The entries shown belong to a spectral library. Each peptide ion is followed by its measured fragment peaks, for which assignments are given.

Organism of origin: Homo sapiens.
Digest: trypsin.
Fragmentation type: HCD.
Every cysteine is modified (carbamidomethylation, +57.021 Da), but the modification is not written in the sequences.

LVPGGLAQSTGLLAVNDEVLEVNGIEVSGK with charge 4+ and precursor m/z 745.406
102.056: 14% (Imm-E)
120.081: 60%
129.103: 10% (y1-H2O)
136.076: 12%
143.118: 13% (internal GL-CO)
147.113: 10% (y1)
171.113: 12% (internal GL)
175.119: 10%
185.129: 10% (internal LA)
185.165: 83% (a2)
201.124: 10%
204.135: 15% (y2)
213.160: 48% (b2)
215.140: 12% (internal LE-CO)
217.098: 14%
230.078: 18% (internal ND)
243.135: 21% (internal LE)
245.077: 12% (internal DE)
245.092: 10%
262.120: 33%
285.156: 10% (internal AVN)
291.167: 48% (y3)
325.188: 14% (internal PGGL)
359.121: 36% (internal NDE)
376.191: 21%
390.236: 22% (y4)
396.225: 17% (internal PGGLA)
400.184: 12% (internal AVND)
441.739: 11%
458.189: 27% (internal VNDE)
498.280: 13%
513.269: 10%
519.279: 39% (y5)
524.284: 36% (internal PGGLAQ)
529.227: 16%
533.799: 16%
589.332: 14%
628.294: 10%
632.364: 11% (y6)
642.308: 10%
689.385: 48% (y7)
718.374: 30%
751.375: 13%
769.386: 24%
786.401: 11% (y8-NH3)
803.427: 84% (y8)
831.456: 15%
854.472: 10%
857.973: 28%
882.470: 46%
885.474: 11% (y9-NH3)
902.496: 56% (y9)
915.484: 42%
981.539: 11% (b11)
989.020: 100%
995.555: 29%
1019.539: 17% (y20-NH3²⁺)
1031.540: 57% (y10)
1046.042: 26%
1066.595: 23%
1094.625: 16% (b12)
1144.624: 53% (y11)
1165.657: 13%
1243.692: 15% (y12)
Confidence: 99%